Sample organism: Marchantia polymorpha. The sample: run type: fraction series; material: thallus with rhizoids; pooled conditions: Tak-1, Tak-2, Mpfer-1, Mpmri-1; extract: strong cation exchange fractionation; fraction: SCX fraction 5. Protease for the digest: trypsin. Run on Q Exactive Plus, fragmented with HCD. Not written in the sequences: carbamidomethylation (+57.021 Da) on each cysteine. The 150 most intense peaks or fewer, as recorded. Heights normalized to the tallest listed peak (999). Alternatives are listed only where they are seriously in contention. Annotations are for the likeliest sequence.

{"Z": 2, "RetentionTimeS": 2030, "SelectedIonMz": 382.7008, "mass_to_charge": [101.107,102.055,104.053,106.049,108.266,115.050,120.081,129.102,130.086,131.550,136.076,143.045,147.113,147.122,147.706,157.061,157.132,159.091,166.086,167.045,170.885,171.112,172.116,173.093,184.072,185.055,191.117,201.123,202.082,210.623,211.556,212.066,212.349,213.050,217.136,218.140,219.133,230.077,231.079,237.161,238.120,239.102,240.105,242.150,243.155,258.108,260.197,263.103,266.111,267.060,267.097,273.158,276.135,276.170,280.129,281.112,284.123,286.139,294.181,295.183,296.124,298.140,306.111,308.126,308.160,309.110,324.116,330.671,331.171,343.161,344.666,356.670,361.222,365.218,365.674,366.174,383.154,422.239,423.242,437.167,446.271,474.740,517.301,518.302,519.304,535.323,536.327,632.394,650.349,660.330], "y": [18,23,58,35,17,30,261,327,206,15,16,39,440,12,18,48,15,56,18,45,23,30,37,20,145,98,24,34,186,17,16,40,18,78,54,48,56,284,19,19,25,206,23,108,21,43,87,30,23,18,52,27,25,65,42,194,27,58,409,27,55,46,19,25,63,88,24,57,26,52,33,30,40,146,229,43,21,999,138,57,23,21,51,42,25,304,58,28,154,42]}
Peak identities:
| m/z | ion |
|---|---|
| 147.113 | y1 |
| 294.181 | y2 |
| 365.218 | y3 |
| 422.239 | y4 |
| 535.323 | y5 |
| 650.349 | y6 |
| 230.077 | b2 |
| 343.161 | b3 |
| 129.102 | y1-H2O |
| 130.086 | y1-NH3 |
| 276.170 | y2-H2O |
| 212.066 | b2-H2O |
| 213.050 | b2-NH3 |
| 202.082 | a2 |
| 171.112 | internal LG |
| 242.150 | internal LGA |
| 276.135 | internal GAF |
| 286.139 | internal DLG |
| 101.107 | imm(K) |
| 120.081 | imm(F) |
| 231.079 | b2 iso1 |
| 243.155 | internal LGA iso1 |
| 295.183 | y2 iso1 |
| 423.242 | y4 iso1 |
| 536.327 | y5 iso1 |
Call: NDLGAFK (secure)
Modifications: none; Elemental formula: C34H53N9O11; Calculated monoisotopic mass: 763.3865 Da; Explained intensity: 60%; Bond coverage: 6 of 6; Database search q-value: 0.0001; Measured neutral mass: 763.387 Da; Stretches of unproven order: none